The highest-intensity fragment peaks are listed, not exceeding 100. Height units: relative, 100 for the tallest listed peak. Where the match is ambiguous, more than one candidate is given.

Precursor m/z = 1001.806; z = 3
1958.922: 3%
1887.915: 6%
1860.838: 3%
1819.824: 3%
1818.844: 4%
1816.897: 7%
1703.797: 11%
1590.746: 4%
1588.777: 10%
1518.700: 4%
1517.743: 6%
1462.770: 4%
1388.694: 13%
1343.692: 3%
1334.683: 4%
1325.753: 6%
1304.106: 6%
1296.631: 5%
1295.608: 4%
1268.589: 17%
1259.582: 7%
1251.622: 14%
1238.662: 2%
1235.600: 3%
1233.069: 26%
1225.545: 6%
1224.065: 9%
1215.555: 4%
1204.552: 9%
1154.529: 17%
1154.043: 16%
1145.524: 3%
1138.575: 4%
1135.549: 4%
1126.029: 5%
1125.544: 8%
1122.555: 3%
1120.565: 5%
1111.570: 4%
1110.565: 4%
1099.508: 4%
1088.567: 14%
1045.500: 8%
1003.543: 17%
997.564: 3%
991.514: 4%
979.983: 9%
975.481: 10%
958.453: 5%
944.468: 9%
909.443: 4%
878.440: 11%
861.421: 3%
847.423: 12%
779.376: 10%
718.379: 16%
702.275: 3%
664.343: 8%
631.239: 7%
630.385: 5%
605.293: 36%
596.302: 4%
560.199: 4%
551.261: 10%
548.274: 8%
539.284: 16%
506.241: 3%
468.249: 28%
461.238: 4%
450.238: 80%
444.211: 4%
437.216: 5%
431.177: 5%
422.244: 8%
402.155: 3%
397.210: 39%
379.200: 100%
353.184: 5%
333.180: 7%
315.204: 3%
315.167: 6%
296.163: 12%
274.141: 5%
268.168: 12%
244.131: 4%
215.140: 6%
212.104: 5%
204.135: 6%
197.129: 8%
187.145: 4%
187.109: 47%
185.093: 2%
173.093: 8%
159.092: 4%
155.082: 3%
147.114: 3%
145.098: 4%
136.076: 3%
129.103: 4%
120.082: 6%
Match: (pyro)-QAITAAGTGC(cam)MAALDAEHYLQEIGSQEGK
Posterior probability: 99%
Modified residues: cyclisation to pyroglutamate on the N-terminus and carbamidomethylation on C10 | Intensity explained: 73% | Observed mass: 3002.396 Da | Order not shown by the fragments: Q1-I3, G9-C10
Fragment matches:
129.103 → y_1-H2O+
136.076 → Y immonium
145.098 → int. TA-CO
147.114 → y_1+
155.082 → a_2+
173.093 → int. TA
187.109 → y_2-NH3+
187.145 → int. IT-CO
197.129 → int. IT-H2O
204.135 → y_2+
215.140 → int. IT
244.131 → int. TAA
268.168 → a_3+
296.163 → b_3+
315.167 → y_3-H2O+
333.180 → y_3+
379.200 → b_4-H2O+
397.210 → b_4+
444.211 → y_4-NH3+
450.238 → b_5-H2O+
461.238 → y_4+
468.249 → b_5+
539.284 → b_6+
548.274 → y_5+
596.302 → b_7+
605.293 → y_6+
718.379 → y_7+
847.423 → y_8+
944.468 → y_17++
958.453 → y_9-NH3+
975.481 → y_9+
979.983 → y_18++
1045.500 → y_19++
1088.567 → y_10+
1145.524 → y_21-NH3++
1154.043 → y_21++
1204.552 → y_22++
1224.065 → y_23-H2O++
1233.069 → y_23++
1251.622 → y_11+
1259.582 → y_24-H2O++
1268.589 → y_24++
1295.608 → y_25-NH3++
1304.106 → y_25++
1388.694 → y_12+
1517.743 → y_13+
1588.777 → y_14+
1703.797 → y_15+
1816.897 → y_16+
1887.915 → y_17+

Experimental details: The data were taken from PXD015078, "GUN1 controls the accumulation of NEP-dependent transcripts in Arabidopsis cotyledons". In terms of species, the sample is from Arabidopsis thaliana. The protease here was trypsin. Instrument for these spectra: Q Exactive.